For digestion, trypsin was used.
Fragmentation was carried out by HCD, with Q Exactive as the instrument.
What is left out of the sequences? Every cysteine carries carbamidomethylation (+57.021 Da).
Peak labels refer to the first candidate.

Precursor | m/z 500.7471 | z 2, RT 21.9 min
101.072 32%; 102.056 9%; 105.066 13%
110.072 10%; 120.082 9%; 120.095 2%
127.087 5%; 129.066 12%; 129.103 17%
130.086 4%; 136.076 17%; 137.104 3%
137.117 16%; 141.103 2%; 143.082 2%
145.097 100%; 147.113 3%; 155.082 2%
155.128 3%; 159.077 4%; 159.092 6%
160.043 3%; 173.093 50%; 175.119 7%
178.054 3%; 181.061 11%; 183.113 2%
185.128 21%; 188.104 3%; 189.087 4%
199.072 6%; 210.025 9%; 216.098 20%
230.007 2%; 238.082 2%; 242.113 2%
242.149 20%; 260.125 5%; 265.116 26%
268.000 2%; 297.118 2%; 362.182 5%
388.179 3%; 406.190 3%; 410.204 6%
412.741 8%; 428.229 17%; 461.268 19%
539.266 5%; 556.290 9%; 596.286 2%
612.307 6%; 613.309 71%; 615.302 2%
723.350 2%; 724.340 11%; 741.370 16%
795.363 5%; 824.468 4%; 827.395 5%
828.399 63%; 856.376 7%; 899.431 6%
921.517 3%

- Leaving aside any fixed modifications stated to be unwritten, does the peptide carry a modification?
  Yes; a heavy SILAC label on R9.

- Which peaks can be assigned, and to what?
  185.128,y1
242.149,y2
428.229,y3
556.290,y4
613.309,y5
741.370,y6
828.399,y7
899.431,y8
173.093,b2
260.125,b3
539.266,y4-NH3
596.286,y5-NH3
724.340,y6-NH3
406.190,y7-NH3 2+
155.082,b2-H2O
242.113,b3-H2O
145.097,a2
159.077,internal AS
188.104,internal SQ-CO
216.098,internal SQ
101.072,imm Q
159.092,imm W

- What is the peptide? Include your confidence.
  TASQGQWGR[Label:13C(6)15N(4)] [99%]

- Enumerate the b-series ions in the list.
  b2 and b3.

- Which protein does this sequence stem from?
  7-dehydrocholesterol reductase (DHCR7, Q9UBM7, Homo sapiens), residues 23 to 31.

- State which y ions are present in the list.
  y1, y2, y3, y4, y5, y6, y7 and y8.

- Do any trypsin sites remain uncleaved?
  No site was missed.